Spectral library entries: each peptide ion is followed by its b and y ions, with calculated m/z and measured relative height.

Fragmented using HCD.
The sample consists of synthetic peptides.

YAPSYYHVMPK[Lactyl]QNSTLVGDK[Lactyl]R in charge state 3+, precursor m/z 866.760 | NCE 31
-----
175.119|32 y1
235.108|36 b2
323.680|3 y5^2
332.160|4 b3
375.235|100 y2
419.193|11 b4
490.262|5 y3
547.283|72 y4
582.256|1 b5
646.352|49 y5
695.370|6 y11^2
705.332|7 b11^2
743.897|36 y12^2
759.436|41 y6
809.417|1 y13^2
826.382|3 b13^2
860.484|35 y7
882.378|3 b7
927.481|5 y15^2
947.516|33 y8
981.446|7 b8
1009.012|1 y16^2
1061.559|35 y9
1090.544|6 y17^2
1112.487|19 b9
1182.586|21 y19^2
1189.617|13 y10
1212.581|1 b20^2
1389.733|1 y11
1409.656|3 b11
1486.786|12 y12
1617.827|8 y13
1716.895|1 y14
-----

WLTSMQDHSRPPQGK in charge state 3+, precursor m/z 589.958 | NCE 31
-----
147.113|34 y1
204.134|11 y2
300.171|27 b2
401.218|4 b3
429.246|7 y4
453.749|18 y8^2
500.221|2 b8^2
511.262|4 y9^2
526.298|36 y5
575.292|13 y10^2
640.812|4 y11^2
682.399|2 y6
684.328|35 y12^2
718.841|2 b12^2
734.852|100 y13^2
769.432|15 y7
782.870|1 b13^2
791.394|33 y14^2
862.376|6 b7
906.490|11 y8
1021.517|14 y9
1149.576|1 y10
1242.568|1 b10
1280.616|1 y11
-----

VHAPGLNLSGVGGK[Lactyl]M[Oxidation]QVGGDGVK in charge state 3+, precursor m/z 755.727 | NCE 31
-----
147.113|76 y1
203.116|4 b4^2
237.135|52 b2
246.181|10 y2
288.169|3 b6^2
303.203|28 y3
308.172|47 b3
316.174|24 y7^2
345.190|5 b7^2
380.203|3 y8^2
401.732|9 b8^2
418.230|5 y4
445.248|2 b9^2
453.721|14 y9^2
462.246|9 b5
473.759|2 b10^2
475.251|11 y5
523.293|3 b11^2
532.273|100 y6
551.804|1 b12^2
553.779|5 y10^2
575.330|28 b6
582.290|2 y11^2
610.801|17 y12^2
631.341|42 y7
680.373|2 b14^2
688.846|6 y14^2
689.373|65 b7
732.362|10 y15^2
753.890|9 b15^2
759.400|30 y8
802.457|16 b8
889.489|12 b9
906.435|43 y9
946.510|35 b10
1045.579|23 b11
1102.600|2 b12
1159.622|17 b13
1163.573|14 y11
1220.594|30 y12
1359.738|10 b14
1376.684|13 y14
1463.716|7 y15
-----

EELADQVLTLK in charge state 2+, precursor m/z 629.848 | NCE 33
-----
147.113|45 y1
259.092|56 b2
260.197|18 y2
361.245|43 y3
372.177|6 b3
474.329|37 y4
573.397|19 y5
701.456|16 y6
816.483|78 y7
887.520|100 y8
1000.604|44 y9
-----